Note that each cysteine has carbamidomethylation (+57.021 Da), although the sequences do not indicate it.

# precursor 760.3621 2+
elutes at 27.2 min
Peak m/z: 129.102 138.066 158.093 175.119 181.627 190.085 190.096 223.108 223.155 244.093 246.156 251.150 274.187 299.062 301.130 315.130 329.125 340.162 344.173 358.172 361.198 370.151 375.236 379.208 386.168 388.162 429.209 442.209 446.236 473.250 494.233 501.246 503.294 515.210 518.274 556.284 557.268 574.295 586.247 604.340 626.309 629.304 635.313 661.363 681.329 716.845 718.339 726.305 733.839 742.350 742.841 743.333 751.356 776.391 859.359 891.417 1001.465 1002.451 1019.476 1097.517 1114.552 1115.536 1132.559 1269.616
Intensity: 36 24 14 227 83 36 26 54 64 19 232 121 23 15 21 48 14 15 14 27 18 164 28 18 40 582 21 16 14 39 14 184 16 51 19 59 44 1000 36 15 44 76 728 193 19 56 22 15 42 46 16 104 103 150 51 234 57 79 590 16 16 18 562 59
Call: SYHLQDDGTQTVR
Confidence in the match: firm, 99%
Monoisotopic mass: 1518.7063 Da
Matched intensity: 68%
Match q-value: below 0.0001
Peak assignments:
y11^2 635.313
y9 1019.476
b3 388.162
y10 1132.559
y8 891.417
y1 175.119
y6 661.363
b4 501.246
b3-H2O 370.151
y7 776.391
int(HL) 251.150
precursor-H2O^2 751.356
y9-NH3 1002.451
b5 629.304
int(HL-CO) 223.155
y11 1269.616
y9-H2O 1001.465
y12^2 716.845
a2 223.108
b7 859.359
y11-H2O^2 626.309
a4 473.250
y3 375.236
y2 274.187
int(YH) 301.130
int(QD) 244.093
int(HLQ) 379.208
y10-NH3 1115.536
y10-H2O 1114.552
y4 503.294
y5 604.340
y1-NH3 158.093
int(HLQD) 494.233

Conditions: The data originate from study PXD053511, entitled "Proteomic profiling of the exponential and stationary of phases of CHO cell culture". Origin (species): Cricetulus griseus. Proteins were subjected to digestion with trypsin. The instrument in this experiment was Orbitrap Eclipse; ions were fragmented by HCD.